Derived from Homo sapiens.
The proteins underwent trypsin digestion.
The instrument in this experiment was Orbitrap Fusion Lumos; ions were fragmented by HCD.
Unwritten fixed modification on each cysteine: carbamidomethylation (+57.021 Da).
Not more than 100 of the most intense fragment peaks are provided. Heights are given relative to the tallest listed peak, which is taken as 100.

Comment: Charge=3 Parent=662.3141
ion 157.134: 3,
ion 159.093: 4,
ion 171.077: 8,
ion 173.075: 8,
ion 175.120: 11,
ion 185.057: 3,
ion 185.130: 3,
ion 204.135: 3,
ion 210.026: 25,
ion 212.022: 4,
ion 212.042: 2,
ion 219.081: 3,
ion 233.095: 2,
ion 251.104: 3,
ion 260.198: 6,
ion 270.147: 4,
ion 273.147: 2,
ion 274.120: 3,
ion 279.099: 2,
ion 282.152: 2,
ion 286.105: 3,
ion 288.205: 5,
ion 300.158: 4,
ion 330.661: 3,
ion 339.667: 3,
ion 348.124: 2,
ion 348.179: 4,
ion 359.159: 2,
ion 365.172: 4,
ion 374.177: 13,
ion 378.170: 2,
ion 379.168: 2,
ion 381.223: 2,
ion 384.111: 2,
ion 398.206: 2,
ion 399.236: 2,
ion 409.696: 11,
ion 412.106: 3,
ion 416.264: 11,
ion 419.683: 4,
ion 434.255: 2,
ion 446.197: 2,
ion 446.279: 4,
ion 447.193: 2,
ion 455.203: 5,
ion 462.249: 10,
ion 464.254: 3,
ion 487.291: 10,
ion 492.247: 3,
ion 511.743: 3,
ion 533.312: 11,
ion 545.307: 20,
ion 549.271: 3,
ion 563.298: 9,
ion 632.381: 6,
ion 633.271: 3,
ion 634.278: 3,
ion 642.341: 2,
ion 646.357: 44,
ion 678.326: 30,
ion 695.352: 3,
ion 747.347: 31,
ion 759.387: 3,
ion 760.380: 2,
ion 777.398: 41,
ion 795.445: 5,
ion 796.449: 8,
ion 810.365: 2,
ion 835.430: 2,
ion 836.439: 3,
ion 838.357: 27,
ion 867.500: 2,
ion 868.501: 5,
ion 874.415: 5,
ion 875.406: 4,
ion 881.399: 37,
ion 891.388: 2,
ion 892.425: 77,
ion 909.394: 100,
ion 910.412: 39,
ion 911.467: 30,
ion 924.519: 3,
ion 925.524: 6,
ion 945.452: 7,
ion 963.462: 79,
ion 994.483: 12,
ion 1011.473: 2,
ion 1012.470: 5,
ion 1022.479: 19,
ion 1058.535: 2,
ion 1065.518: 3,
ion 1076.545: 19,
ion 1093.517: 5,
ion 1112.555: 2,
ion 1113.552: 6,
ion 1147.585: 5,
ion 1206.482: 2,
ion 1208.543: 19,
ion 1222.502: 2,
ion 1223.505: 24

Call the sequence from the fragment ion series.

The precursor ion (m/z 662.3141, charge 3+) has a neutral mass of 1983.920 Da.

y series (read from the C-terminus; start 19.018, water plus a proton):
y1 175.120: +156.102 = R
y2 288.205: +113.085 = L/I
y3 416.264: +128.059 = Q
y4 545.307: +129.043 = E
y5 646.357: +101.050 = T
y6 777.398: +131.041 = M
y7 892.425: +115.027 = possibly D
y8 963.462: +71.037 = A
y9 1076.545: +113.083 = L/I
y10 1147.585: +71.040 = A
Last y -> MH+ (whole peptide): 837.34 = a gap that this step does not resolve

The b-ion series, read from the N-terminus, with a start of 1.007 (one proton):
b? 462.249: +461.242 = a gap that this step does not resolve
b? 563.298: +101.049 = T
b? 678.326: +115.028 = D
b? 838.357: +160.031 = C(+57.02)
b? 909.394: +71.037 = A
b? 1022.479: +113.085 = L/I
b? 1093.517: +71.038 = A
b? 1208.543: +115.026 = possibly D

So far the sequence reads <gap 461.242>TDCALA<gap 115.026>MTEQLR, with masses in place of the unread parts. L = Leu or Ile.

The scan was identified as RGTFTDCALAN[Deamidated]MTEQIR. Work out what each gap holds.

461.242 = RGTF (calculated 461.239)
115.026 = N[Deamidated] (calculated 115.027)
Whole peptide: calculated 1983.914 Da, measured 1983.920.

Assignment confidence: confident, 99%
Interpreted peaks:
- 909.394: b8
- 963.462: y8
- 892.425: y7
- 646.357: y5
- 777.398: y6
- 881.399: a8
- 678.326: b6
- 838.357: b7
- 545.307: y4
- 1076.545: y9
- 1022.479: b9
- 1208.543: b11
- 994.483: a9
- 416.264: y3
- 175.120: y1
- 462.249: b4
- 563.298: b5
- 945.452: y8-H2O
- 288.205: y2
- 1093.517: b10
- 455.203: b8²⁺
- 874.415: y7-H2O
- 1147.585: y10
- 875.406: y7-NH3
- 419.683: b7²⁺
- 300.158: int. LAN[Deamidated]
- 330.661: b6-H2O²⁺
- 157.134: int. AL-CO
- 339.667: b6²⁺
- 1065.518: a10
- 759.387: y6-H2O
- 185.130: int. AL
- 511.743: b9²⁺
- 446.197: b8-H2O²⁺
- 1058.535: y9-H2O
- 399.236: y3-NH3
- 273.147: b5-H2O²⁺
- 810.365: a7
- 891.388: b8-H2O
- 282.152: b5²⁺
- 434.255: a4
- 233.095: int. MT
- 348.124: int. N[Deamidated]MT
- 359.159: int. TEQ